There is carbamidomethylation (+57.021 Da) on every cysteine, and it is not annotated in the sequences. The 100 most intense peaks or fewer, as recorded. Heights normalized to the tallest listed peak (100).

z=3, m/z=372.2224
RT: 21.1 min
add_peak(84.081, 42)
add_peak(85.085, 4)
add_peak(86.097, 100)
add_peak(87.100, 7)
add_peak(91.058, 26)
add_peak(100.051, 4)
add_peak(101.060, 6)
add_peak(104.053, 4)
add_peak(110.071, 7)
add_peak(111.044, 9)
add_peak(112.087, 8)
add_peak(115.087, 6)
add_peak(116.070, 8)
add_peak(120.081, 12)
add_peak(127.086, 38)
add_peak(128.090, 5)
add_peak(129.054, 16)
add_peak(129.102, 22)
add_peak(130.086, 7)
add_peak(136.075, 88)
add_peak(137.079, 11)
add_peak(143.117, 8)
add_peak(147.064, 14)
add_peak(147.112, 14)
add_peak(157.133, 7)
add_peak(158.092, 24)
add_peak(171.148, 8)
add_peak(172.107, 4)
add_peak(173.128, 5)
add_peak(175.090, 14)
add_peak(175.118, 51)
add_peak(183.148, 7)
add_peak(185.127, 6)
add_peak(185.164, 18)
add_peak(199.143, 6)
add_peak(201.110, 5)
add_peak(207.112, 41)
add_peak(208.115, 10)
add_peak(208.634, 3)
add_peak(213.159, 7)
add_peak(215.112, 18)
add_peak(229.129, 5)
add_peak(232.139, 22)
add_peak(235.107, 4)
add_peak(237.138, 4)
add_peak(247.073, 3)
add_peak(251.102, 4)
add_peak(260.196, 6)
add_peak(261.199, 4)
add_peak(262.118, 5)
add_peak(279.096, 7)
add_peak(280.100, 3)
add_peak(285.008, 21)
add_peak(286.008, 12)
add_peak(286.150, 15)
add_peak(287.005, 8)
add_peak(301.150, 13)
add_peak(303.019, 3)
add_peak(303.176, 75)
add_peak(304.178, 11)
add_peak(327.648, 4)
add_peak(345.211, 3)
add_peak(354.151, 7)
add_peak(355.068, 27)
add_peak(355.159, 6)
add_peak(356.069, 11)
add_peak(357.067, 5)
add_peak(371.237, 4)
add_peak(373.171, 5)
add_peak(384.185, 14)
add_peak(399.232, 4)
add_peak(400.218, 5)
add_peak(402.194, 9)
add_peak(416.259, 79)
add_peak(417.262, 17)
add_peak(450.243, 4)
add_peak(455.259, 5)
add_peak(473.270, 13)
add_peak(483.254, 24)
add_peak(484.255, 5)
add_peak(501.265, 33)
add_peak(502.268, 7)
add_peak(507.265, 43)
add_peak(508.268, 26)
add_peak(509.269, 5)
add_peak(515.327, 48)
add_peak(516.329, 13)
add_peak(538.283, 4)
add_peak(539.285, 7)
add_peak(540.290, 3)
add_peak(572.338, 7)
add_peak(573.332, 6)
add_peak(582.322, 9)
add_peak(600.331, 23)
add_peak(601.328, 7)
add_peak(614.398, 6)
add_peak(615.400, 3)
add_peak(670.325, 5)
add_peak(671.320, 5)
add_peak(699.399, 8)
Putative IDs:
1. KGDTVVVIAGR (confidence 99%)
Modified residues: none
Molecular formula: C48H87N15O15
Calculated mass: 1113.6506 Da
Precursor error: -4.7 ppm
Matched intensity: 54%
Cleavages seen: 8 of 10
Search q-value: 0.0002
Organism: Nitrospira moscoviensis
Order not shown by the fragments: K1-D3
Peak assignments: imm. K-NH3 (84.081) | imm. K-NH3 13C (85.085) | imm. L/I (86.097) | imm. L/I 13C (87.100) | imm. R-NH3 (112.087) | internal IA-CO (157.133) | y1-NH3 (158.092) | internal VV-CO (171.148) | y1 (175.118) | internal IA (185.127) | internal VI-CO (185.164) | internal VV (199.143) | y4 2+ (208.634) | internal VI (213.159) | y2-NH3 (215.112) | y2 (232.139) | y3-NH3 (286.150) | b3 (301.150) | y3 (303.176) | y3 13C (304.178) | internal GDTV (373.171) | b4-H2O (384.185) | y4-NH3 (399.232) | b4 (402.194) | y4 (416.259) | y4 13C (417.262) | a5 (473.270) | b5-H2O (483.254) | b5-H2O 13C (484.255) | b5 (501.265) | b5 13C (502.268) | y5 (515.327) | y5 13C (516.329) | a6 (572.338) | b6-H2O (582.322) | b6 (600.331) | y6 (614.398) | y6 13C (615.400) | b7 (699.399)

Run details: Species sampled: Nitrospira moscoviensis. Conditions of this sample: run type: fraction series; strain: M-1; genome: NZ_CP011801.1; material: cells; medium: NOB mineral salts medium with nitrite; setting: membrane bioreactor, steady state; extract: soluble protein fraction, high pH reversed-phase fractionated; fraction: high pH fraction 3. Digest: trypsin. Instrument = Q Exactive.